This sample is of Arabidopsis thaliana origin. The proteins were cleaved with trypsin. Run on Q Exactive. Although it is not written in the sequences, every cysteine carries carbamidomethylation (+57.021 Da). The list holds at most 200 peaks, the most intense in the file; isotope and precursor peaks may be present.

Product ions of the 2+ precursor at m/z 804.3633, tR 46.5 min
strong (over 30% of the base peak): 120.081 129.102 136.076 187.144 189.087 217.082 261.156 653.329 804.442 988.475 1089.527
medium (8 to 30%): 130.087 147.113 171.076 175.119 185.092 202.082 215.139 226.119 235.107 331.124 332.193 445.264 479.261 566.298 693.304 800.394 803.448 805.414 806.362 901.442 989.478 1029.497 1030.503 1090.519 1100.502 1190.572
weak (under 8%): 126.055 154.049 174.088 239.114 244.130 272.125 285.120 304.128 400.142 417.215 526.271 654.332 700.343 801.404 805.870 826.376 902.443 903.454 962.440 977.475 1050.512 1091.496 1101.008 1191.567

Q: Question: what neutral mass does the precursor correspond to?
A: Subtract 1.00728 from the m/z and multiply the result by 2: 1606.712 Da.

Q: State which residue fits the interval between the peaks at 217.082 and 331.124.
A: A residue mass of 114.043, that of asparagine (N), matches the observed gap of 114.042.

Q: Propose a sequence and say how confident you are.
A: SENSTTSTFSSFANK (0.99)

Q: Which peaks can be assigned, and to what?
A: 129.102 -> y1-H2O | 217.082 -> b2 | 189.087 -> a2 | 120.081 -> imm. F | 988.475 -> y9 | 261.156 -> y2 | 653.329 -> y6 | 1089.527 -> y10 | 332.193 -> y3 | 989.478 -> y9 M+1 | 800.394 -> y7 | 479.261 -> y4 | 147.113 -> y1 | 202.082 -> internal-NS | 566.298 -> y5 | 331.124 -> b3 | 901.442 -> y8 | 130.087 -> y1-NH3 | 1190.572 -> y11 | 235.107 -> internal-FS | 244.130 -> y2-NH3 | 654.332 -> y6 M+1 | 801.404 -> y7 M+1 | 1191.567 -> y11 M+1 | 903.454 -> y8 M+2 | 174.088 -> internal-NS-CO | 902.443 -> y8 M+1 | 400.142 -> b4-H2O

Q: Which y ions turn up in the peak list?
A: y1, y2, y3, y4, y5, y6, y7, y8, y9, y10 and y11.

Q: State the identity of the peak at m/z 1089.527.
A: m/z 1089.527: y10, the last 10 residues (TSTFSSFANK), charge 1+.

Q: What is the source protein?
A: Phosphatidylinositol-3-phosphatase SAC1 (SAC1, Q7XZU3), residues 4 to 18.